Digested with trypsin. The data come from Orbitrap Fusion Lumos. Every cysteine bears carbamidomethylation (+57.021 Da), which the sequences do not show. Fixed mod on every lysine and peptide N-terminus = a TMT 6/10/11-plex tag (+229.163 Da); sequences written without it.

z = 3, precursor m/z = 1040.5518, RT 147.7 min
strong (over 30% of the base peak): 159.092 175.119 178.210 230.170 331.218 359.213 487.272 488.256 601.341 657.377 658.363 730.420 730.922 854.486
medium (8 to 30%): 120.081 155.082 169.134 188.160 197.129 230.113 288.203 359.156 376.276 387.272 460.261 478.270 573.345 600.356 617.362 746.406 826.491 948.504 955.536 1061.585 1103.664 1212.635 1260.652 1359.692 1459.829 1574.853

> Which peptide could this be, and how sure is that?
EQ[+0.9840]IGPVTQEFWDNLEKETEVLR
Match confidence: fairly high, 95%

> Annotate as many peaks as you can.
175.119 -> y1; 288.203 -> y2; 387.272 -> y3; 617.362 -> y5; 746.406 -> y6; 1103.664 -> y7; 1459.829 -> y10; 730.420 -> y10 2+; 1574.853 -> y11; 359.213 -> b1; 488.256 -> b2; 601.341 -> b3; 658.363 -> b4; 854.486 -> b6; 955.536 -> b7; 1212.635 -> b9; 1359.692 -> b10; 331.218 -> a1; 460.261 -> a2; 573.345 -> a3; 826.491 -> a6; 155.082 -> int GP; 169.134 -> int PV-CO; 197.129 -> int PV; 230.113 -> int TQ; 359.156 -> int TQE; 120.081 -> imm(F); 159.092 -> imm(W); 230.170 -> cleaved tag; 730.922 -> y10 2+ iso1

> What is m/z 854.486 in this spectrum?
mz=854.486; ion=b6; description=the first 6 residues (EQIGPV), charge 1+

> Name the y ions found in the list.
y1, y2, y3, y5, y6, y7, y10 and y11.